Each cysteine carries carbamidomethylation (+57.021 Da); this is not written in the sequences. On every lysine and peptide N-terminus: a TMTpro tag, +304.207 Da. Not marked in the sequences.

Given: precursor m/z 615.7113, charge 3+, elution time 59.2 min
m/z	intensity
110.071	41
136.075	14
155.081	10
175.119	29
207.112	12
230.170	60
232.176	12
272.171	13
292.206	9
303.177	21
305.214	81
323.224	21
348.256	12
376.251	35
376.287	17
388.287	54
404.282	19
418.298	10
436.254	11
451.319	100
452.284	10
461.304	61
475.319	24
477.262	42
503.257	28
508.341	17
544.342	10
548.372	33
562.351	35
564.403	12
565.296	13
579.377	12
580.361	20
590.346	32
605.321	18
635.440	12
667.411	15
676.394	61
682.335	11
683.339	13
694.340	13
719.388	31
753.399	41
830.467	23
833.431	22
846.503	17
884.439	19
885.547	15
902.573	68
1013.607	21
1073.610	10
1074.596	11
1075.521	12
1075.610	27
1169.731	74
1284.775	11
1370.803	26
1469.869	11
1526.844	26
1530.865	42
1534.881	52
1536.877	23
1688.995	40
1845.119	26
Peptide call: AVSNPGLPTKPR
Confidence: high, 99%
Modifications: only the fixed ones | Monoisotopic mass: 1844.1129 Da | Share of listed intensity explained: 31% | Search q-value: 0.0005 | Protein match: Protein SPT2 homolog (Spty2d1, Q68FG3) | Organism: Mus musculus | Precursor neutral mass: 1844.112 Da | Stretches of unproven order: P5-G6, P8-K10
Labelled peaks: 175.119 [y1], 272.171 [y2], 305.214 [cleaved tag], 348.256 [a1], 376.251 [b1], 475.319 [b2], 544.342 [b3-H2O], 562.351 [b3], 676.394 [b4], 830.467 [b6], 885.547 [y5-NH3], 902.573 [y5], 1169.731 [y8], 1370.803 [y10], 1469.869 [y11], 1845.119 [parent]

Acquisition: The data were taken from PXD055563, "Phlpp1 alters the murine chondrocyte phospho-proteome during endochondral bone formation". Sampled organism(s): Mus musculus. Recorded for this sample: material: chondrocytes; extract: total protein (unenriched); fraction: 02. The proteins were cleaved with trypsin. What were the spectra measured on? Orbitrap Fusion Lumos.